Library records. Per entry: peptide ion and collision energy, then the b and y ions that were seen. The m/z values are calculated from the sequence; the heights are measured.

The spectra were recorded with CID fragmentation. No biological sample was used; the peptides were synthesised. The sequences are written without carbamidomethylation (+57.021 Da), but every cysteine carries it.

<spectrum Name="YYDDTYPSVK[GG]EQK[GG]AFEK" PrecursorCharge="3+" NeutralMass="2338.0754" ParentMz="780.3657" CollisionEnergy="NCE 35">
<m_z>276.155 327.134 423.224 442.161 494.261 557.188 618.323 658.235 667.857 673.799 711.373 736.399 738.320 759.899 802.349 821.299 841.431 864.457 891.955 923.418 949.468 993.500 1005.384 1006.982 1032.471 1088.513 1096.992 1104.452 1235.638 1518.791</m_z>
<I>1 8 3 7 2 5 8 8 4 2 4 11 2 48 1 8 35 3 22 2 29 3 10 100 2 13 2 2 2 1</I>
<annotation>"y(2)" "b(2)" "y(3)" "b(3)" "y(4)" "b(4)" "y(8)^2" "b(5)" "y(9)^2" "b(10)^2" "y(10)^2" "y(5)" "b(11)^2" "y(11)^2" "b(12)^2" "b(6)" "y(12)^2" "y(6)" "y(13)^2" "b(13)^2" "y(14)^2" "y(7)" "b(8)" "y(15)^2" "b(15)^2" "y(16)^2" "b(16)^2" "b(9)" "y(8)" "y(11)"</annotation>
</spectrum>

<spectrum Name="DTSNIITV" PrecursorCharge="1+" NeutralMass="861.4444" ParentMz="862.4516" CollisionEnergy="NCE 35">
<m_z>418.157 445.302 531.241 559.345 644.325 646.377 745.373</m_z>
<I>3 2 57 2 100 1 50</I>
<annotation>"b(4)" "y(4)" "b(5)" "y(5)" "b(6)" "y(6)" "b(7)"</annotation>
</spectrum>

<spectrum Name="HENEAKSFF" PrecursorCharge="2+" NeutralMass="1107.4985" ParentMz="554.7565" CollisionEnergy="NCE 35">
<m_z>166.086 255.601 264.644 267.109 300.163 313.155 355.167 364.684 381.152 398.683 400.187 421.706 472.217 486.227 510.194 528.282 581.231 599.319 709.326 728.361 796.358 842.404 943.427 971.447</m_z>
<I>8 2 2 36 9 24 5 3 6 8 5 6 100 3 35 26 47 23 53 5 11 47 11 18</I>
<annotation>"y(1)" "b(4)^2" "y(4)^2" "b(2)" "y(5)^2" "y(2)" "b(6)^2" "y(6)^2" "b(3)" "b(7)^2" "y(3)" "y(7)^2" "b(8)^2" "y(8)^2" "b(4)" "y(4)" "b(5)" "y(5)" "b(6)" "y(6)" "b(7)" "y(7)" "b(8)" "y(8)"</annotation>
</spectrum>

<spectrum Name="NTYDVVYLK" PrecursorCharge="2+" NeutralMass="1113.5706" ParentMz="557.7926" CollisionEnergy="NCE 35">
<m_z>216.098 260.197 261.668 311.202 368.716 379.161 423.260 450.247 494.188 500.771 522.329 593.257 621.397 692.325 736.424 855.388 899.487 968.472 1000.535</m_z>
<I>28 21 1 2 6 10 31 26 11 27 22 4 14 11 41 3 100 8 1</I>
<annotation>"b(2)" "y(2)" "y(4)^2" "y(5)^2" "y(6)^2" "b(3)" "y(3)" "y(7)^2" "b(4)" "y(8)^2" "y(4)" "b(5)" "y(5)" "b(6)" "y(6)" "b(7)" "y(7)" "b(8)" "y(8)"</annotation>
</spectrum>

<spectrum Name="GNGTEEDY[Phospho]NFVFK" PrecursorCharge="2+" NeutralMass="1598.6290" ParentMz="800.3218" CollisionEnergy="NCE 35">
<m_z>294.181 330.141 393.250 459.183 506.712 540.318 571.234 588.226 635.755 654.361 686.279 703.253 714.790 771.811 897.391 946.283 1012.418 1060.326 1141.460 1207.394 1270.503 1306.462 1371.550 1428.572 1453.531</m_z>
<I>45 5 26 3 6 24 13 12 28 57 85 13 75 71 64 10 100 4 58 11 47 19 9 3 12</I>
<annotation>"y(2)" "b(4)" "y(3)" "b(5)" "y(7)^2" "y(4)" "y(8)^2" "b(6)" "y(9)^2" "y(5)" "y(10)^2" "b(7)" "y(11)^2" "y(12)^2" "y(6)" "b(8)" "y(7)" "b(9)" "y(8)" "b(10)" "y(9)" "b(11)" "y(10)" "y(11)" "b(12)"</annotation>
</spectrum>

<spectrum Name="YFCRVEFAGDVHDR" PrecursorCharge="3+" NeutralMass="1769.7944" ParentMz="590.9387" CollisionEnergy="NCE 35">
<m_z>175.119 214.106 263.640 290.146 311.139 314.139 321.154 349.664 363.673 385.183 427.205 428.195 458.717 471.170 501.729 523.239 526.273 537.247 565.758 572.773 623.271 627.271 641.300 650.823 672.806 698.322 726.339 730.839 741.335 769.359 798.849 804.373 855.382 916.427 1002.450 1045.470 1073.487 1130.509 1245.536 1344.604</m_z>
<I>5 5 13 6 6 2 5 19 2 16 29 15 12 2 13 15 100 15 3 6 14 4 15 9 4 69 6 83 10 27 18 26 26 11 8 2 6 2 6 2</I>
<annotation>"y(1)" "y(3)^2" "y(4)^2" "y(2)" "b(2)" "b(4)^2" "y(5)^2" "y(6)^2" "b(5)^2" "y(7)^2" "y(3)" "b(6)^2" "y(8)^2" "b(3)" "b(7)^2" "y(9)^2" "y(4)" "b(8)^2" "b(9)^2" "y(10)^2" "b(10)^2" "b(4)" "y(5)" "y(11)^2" "b(11)^2" "y(6)" "b(5)" "y(12)^2" "b(12)^2" "y(7)" "b(13)^2" "y(13)^2" "b(6)" "y(8)" "b(7)" "y(9)" "b(8)" "b(9)" "b(10)" "b(11)"</annotation>
</spectrum>

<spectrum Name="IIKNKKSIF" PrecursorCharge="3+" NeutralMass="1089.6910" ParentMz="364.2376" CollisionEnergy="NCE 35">
<m_z>166.086 227.175 235.160 279.170 299.208 311.700 355.270 406.771 432.769 463.313 489.311 494.297 597.408</m_z>
<I>21 5 3 2 5 3 100 3 41 48 42 4 2</I>
<annotation>"y(1)" "b(2)" "b(4)^2" "y(2)" "b(5)^2" "y(5)^2" "b(3)" "b(7)^2" "y(7)^2" "b(8)^2" "y(8)^2" "y(4)" "b(5)"</annotation>
</spectrum>

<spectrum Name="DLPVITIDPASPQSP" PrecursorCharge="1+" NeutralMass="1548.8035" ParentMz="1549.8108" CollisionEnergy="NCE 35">
<m_z>515.246 538.324 586.283 639.371 683.336 752.455 798.363 867.482 911.447 964.535 1012.495 1035.572 1122.604 1125.579 1219.657 1321.700 1347.715 1434.784</m_z>
<I>4 2 1 12 58 10 34 10 6 2 12 13 90 12 2 24 15 100</I>
<annotation>"y(5)" "b(5)" "y(6)" "b(6)" "y(7)" "b(7)" "y(8)" "b(8)" "y(9)" "b(9)" "y(10)" "b(10)" "b(11)" "y(11)" "b(12)" "y(13)" "b(13)" "y(14)"</annotation>
</spectrum>